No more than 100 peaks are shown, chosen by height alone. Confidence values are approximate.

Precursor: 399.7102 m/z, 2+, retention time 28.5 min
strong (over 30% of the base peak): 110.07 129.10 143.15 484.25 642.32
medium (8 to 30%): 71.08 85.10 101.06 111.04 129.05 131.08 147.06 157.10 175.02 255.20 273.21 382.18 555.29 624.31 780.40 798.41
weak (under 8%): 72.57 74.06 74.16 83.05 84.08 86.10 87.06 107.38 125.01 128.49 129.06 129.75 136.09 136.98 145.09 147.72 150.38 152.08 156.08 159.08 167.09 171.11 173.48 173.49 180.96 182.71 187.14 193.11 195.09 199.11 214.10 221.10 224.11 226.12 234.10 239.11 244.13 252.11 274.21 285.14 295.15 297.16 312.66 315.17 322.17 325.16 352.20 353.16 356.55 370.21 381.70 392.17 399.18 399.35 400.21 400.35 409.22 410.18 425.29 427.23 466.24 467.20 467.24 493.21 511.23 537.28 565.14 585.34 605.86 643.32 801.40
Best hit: GVSAGGHTL (99%)
Modified residues: none
Monoisotopic mass: 797.4032 Da
Precursor mass error: +3.4 ppm
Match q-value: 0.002
Source protein: Transcription factor E3 (TFE3, P19532)
Residues: 156-164
Protein's organism: Homo sapiens
Neutral mass: 797.406 Da
Order not shown by the fragments: G1-V2, H7-L9
Annotation:
74.06	immonium T
86.10	immonium L/I
110.07	immonium H
129.06	int. AG
129.10	a2
131.08	int. SA-CO
157.10	b2
159.08	int. SA
167.09	int. GH-CO
195.09	int. GH
221.10	int. HT-H2O
226.12	b3-H2O
239.11	int. HT
244.13	b3
252.11	int. GGH
297.16	b4-H2O
312.66	y7-H2O++
315.17	b4
325.16	b8-H2O++
352.20	y3-H2O
353.16	int. GGHT
370.21	y3
409.22	y4-H2O
427.23	y4
466.24	y5-H2O
467.24	y5-H2O iso1
484.25	y5
537.28	y6-H2O
555.29	y6
624.31	y7-H2O
642.32	y7
643.32	y7 iso1
798.41	prec

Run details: The sample analysed here came from Homo sapiens. Recorded for this sample: run type: fraction series; strain: SK-N-MC expressing HLA-A*02:01; material: cells; health: Ewing sarcoma; treatment: untreated; extract: HLA class I peptides (bb7.2 immunoprecipitation); fraction: 1. The peptides went into the measurement without being digested by a protease. The peptides were measured on Orbitrap Fusion.